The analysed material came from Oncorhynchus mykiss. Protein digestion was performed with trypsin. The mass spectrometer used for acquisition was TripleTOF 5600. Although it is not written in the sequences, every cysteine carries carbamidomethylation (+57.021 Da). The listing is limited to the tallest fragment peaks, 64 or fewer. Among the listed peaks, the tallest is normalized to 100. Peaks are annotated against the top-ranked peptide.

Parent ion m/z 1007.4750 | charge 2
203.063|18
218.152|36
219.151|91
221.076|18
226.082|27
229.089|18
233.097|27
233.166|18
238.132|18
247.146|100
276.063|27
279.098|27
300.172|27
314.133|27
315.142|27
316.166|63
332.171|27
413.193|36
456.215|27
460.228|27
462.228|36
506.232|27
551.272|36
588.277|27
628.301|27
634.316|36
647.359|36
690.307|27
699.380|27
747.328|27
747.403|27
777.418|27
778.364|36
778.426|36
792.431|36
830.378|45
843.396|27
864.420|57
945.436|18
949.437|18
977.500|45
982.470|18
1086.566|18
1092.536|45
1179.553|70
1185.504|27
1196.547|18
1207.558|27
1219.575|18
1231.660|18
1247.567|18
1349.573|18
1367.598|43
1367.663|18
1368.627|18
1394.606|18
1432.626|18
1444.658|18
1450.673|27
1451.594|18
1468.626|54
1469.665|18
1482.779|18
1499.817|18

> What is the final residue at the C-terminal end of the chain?
Lysine [K].

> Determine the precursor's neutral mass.
With 1.00728 as the proton mass, (m/z − 1.00728) × 2 = 2012.935 Da.

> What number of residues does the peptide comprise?
Peptide length = 17 residues.

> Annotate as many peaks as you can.
218.152 y2+ +AK, 864.420 y8+, 977.500 y9+ +L, 1092.536 y10+ +D, 1207.558 y11+ +D, 1367.598 y12+ +C, 1468.626 y13+ +T, 247.146 b2+ +VF, 647.359 b5+ +IWT, 1349.573 y12-H2O+, 1451.594 y13-NH3+, 949.437 y16-NH3++, 219.151 a2+

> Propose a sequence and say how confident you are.
VFIWTCDDLSGNTWTAK, high